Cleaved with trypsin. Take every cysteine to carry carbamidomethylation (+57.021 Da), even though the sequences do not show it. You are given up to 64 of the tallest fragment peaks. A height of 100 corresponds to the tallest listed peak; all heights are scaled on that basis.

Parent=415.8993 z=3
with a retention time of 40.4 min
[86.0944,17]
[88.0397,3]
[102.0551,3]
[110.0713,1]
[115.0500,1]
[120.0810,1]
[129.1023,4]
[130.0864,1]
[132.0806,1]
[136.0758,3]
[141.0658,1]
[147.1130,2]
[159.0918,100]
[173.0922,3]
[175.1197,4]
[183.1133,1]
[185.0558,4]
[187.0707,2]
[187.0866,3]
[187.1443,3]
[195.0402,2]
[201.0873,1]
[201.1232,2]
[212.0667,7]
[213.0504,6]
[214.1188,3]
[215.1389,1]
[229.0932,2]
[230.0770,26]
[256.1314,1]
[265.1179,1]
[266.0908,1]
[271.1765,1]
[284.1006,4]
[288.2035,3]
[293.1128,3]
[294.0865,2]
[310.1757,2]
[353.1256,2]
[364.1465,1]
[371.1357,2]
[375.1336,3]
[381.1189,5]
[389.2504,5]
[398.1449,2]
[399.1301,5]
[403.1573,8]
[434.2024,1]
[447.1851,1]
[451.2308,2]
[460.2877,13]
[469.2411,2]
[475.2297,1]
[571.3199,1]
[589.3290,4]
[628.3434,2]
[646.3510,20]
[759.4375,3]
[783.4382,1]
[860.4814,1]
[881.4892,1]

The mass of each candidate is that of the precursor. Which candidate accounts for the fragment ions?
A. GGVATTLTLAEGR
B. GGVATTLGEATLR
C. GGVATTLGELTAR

Selected: B, GGVATTLGEATLR. How many b and y ions does each candidate match? 6 for A, 10 for B and 8 for C.

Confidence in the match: 99%
Assignments:
646.3510,y6
86.0944,imm L/I
460.2877,y4
389.2504,y3
175.1197,y1
589.3290,y5
102.0551,imm E
759.4375,y7
214.1188,b3
288.2035,y2
469.2411,b6-H2O
628.3434,y6-H2O
860.4814,y8
571.3199,y5-H2O
115.0500,b2
271.1765,y2-NH3